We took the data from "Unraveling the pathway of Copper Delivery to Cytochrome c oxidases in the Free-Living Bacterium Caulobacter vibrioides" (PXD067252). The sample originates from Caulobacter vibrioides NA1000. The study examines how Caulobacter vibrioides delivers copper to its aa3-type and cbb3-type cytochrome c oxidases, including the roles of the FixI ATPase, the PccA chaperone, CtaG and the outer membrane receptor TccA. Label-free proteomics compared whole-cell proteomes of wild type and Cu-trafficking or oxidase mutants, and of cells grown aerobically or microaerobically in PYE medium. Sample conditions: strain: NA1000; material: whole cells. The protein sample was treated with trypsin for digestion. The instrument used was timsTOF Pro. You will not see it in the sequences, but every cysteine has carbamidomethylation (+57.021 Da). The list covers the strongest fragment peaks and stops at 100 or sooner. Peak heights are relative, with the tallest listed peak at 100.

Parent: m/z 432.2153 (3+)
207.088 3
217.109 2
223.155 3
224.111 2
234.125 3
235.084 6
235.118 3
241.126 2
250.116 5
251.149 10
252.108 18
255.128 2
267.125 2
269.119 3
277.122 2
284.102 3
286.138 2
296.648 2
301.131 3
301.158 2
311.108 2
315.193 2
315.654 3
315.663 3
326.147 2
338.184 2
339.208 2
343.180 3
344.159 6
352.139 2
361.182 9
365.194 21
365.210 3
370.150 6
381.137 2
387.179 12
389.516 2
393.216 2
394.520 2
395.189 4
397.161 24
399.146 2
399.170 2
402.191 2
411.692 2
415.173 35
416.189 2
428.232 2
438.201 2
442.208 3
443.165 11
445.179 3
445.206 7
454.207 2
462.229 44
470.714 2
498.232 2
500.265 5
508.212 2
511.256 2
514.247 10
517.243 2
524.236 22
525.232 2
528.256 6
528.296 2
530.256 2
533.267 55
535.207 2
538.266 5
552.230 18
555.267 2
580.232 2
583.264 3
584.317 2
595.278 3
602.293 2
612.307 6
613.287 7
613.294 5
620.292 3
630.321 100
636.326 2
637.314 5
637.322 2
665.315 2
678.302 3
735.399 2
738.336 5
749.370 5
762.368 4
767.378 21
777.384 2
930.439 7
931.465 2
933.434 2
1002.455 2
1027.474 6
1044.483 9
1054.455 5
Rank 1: IHNYHPATGER (prob. 99%)
Mods: none
Calculated mass: 1293.6214 Da
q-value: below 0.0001
Organism: Caulobacter vibrioides
Measured neutral mass: 1293.624 Da
Order taken from the database: G9-R11
Explained peaks: a2 (223.155); int. HP (235.118); b2 (251.149); int. HN (252.108); int. YH (301.131); y6++ (315.663); y3-NH3 (344.159); y3 (361.182); b3 (365.194); y10+++ (394.520); int. HNY (415.173); y4-NH3 (445.206); y4 (462.229); b4 (528.256); y5 (533.267); int. HNYH (552.230); y6-H2O (612.307); y6-NH3 (613.294); y6 (630.321); a5 (637.322); b5 (665.315); y7-H2O (749.370); b6 (762.368); y7 (767.378); y8 (930.439); y9 (1044.483)